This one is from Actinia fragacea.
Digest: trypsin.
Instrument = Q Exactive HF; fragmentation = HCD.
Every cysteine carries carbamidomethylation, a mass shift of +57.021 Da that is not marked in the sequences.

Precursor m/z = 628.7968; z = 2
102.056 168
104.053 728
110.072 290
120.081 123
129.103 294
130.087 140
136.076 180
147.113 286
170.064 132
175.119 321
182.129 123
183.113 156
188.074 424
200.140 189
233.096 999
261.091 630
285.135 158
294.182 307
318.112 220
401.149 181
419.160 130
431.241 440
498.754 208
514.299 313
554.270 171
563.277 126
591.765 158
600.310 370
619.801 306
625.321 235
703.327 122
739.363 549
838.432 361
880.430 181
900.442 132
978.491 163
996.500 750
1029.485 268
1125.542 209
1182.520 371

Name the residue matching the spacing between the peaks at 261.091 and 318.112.
Gap: 57.021 | Match: glycine (G) | Residue mass: 57.021

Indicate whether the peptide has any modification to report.
Negative.

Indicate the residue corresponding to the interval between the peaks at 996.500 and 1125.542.
It works out to 129.042, which fits glutamate (E) (residue mass 129.043).

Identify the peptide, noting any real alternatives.
* MEGTVNGHHFK (prob. 0.99)

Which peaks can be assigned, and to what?
102.06  imm E
104.05  imm M
110.07  imm H
120.08  imm F
129.10  y1-18
130.09  y1-17
147.11  y1
233.10  a2
261.09  b2
285.14  HF internal
294.18  y2
318.11  b3
401.15  b4-18
419.16  b4
431.24  y3
498.75  y9(2+)
554.27  y10-18(2+)
563.28  y10(2+)
625.32  y5
739.36  y6
838.43  y7
978.49  y9-18
996.50  y9
1125.54  y10

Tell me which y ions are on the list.
y1, y2, y3, y5, y6, y7, y9 and y10.

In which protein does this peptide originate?
GFP-like non-fluorescent chromoprotein FP595 (LOC116302120, A0A6P8ILA5, Actinia tenebrosa), residues 15 to 25; number of other genes with the same peptide: 5.

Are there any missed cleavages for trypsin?
Count: 0.

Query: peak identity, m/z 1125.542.
The ion at m/z 1125.542 is y10, corresponding to the last 10 residues (EGTVNGHHFK), charge 1+.